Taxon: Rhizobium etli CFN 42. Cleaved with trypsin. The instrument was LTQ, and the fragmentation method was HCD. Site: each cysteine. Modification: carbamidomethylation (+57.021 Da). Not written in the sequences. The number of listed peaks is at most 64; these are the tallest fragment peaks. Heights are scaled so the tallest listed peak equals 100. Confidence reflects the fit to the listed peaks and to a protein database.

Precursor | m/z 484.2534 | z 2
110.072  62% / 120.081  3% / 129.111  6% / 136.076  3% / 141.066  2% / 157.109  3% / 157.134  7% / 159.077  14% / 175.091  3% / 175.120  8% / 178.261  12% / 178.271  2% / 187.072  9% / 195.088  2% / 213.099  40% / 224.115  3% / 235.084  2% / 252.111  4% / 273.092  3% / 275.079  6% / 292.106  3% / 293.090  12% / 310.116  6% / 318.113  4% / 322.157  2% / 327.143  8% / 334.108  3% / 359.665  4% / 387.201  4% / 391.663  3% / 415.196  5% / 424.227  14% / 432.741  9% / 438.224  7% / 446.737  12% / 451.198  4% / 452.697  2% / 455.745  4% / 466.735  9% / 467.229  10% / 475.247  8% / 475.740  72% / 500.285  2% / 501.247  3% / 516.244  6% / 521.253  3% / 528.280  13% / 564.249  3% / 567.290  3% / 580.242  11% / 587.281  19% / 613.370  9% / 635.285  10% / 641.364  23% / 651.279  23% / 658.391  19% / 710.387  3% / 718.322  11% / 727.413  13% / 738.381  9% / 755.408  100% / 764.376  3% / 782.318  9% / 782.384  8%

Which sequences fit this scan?
1. REELLNHG, 99%

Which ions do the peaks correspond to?
* 755.408 = b(6)
* 475.740 = prec-NH3^2+
* 110.072 = H immonium
* 213.099 = y(2)
* 641.364 = b(5)
* 727.413 = a(6)
* 528.280 = b(4)
* 446.737 = b(7)^2+
* 613.370 = a(5)
* 738.381 = b(6)-NH3
* 327.143 = y(3)
* 475.247 = prec-H2O^2+
* 438.224 = b(7)-NH3^2+
* 310.116 = y(3)-NH3
* 415.196 = b(3)
* 252.111 = int(NH)
* 387.201 = a(3)
* 224.115 = int(NH-CO)
* 195.088 = y(2)-H2O
* 500.285 = a(4)
Apparently also in the isolation window: DAMAEEM(ox)R (2+), giving y(1) 175.120, b(2) 187.072, b(3) 318.113, y(2) 322.157, y(3) 451.198, y(4) 580.242, y(5) 651.279, y(6) 782.318